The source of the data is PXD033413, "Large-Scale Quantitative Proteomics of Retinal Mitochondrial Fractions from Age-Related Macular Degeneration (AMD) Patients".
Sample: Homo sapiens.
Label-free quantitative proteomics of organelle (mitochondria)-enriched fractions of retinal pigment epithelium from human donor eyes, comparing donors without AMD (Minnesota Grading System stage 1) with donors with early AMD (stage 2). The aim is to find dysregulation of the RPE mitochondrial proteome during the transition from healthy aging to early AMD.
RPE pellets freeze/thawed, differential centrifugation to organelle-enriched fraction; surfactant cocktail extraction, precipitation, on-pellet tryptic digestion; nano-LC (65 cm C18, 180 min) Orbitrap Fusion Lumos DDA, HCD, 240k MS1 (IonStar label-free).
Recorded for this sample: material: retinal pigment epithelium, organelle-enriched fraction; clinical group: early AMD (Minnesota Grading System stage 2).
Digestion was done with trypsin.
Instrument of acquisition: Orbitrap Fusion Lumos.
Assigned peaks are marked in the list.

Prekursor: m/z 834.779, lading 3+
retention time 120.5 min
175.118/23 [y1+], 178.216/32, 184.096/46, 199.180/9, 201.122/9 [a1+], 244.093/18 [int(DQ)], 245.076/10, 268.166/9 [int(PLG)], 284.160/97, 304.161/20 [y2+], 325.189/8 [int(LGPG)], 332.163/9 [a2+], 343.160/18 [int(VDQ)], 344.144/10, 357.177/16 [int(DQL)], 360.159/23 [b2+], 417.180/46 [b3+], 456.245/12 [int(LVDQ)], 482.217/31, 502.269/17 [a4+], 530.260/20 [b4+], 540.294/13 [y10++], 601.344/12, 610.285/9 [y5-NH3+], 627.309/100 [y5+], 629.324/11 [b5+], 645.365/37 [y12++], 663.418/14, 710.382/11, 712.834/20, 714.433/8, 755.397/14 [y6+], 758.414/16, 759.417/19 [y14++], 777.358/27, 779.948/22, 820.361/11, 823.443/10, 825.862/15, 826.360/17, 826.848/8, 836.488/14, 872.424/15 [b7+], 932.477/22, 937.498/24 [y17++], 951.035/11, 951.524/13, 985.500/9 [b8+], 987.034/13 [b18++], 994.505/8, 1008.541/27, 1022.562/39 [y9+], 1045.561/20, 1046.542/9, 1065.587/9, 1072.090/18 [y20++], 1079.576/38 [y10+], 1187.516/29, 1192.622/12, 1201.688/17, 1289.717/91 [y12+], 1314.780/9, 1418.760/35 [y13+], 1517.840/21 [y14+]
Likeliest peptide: K[+100.0160]MGLVDQLVEPLGPGLKPPEER - strong
Modified residues: succinylation on K1; Formula: C111H184N28O35S; Calculated mass: 2501.3200 Da; Share of listed intensity explained: 55%; Backbone bonds with an ion: 15 of 21; Source protein: Trifunctional enzyme subunit alpha, mitochondrial (HADHA, P40939)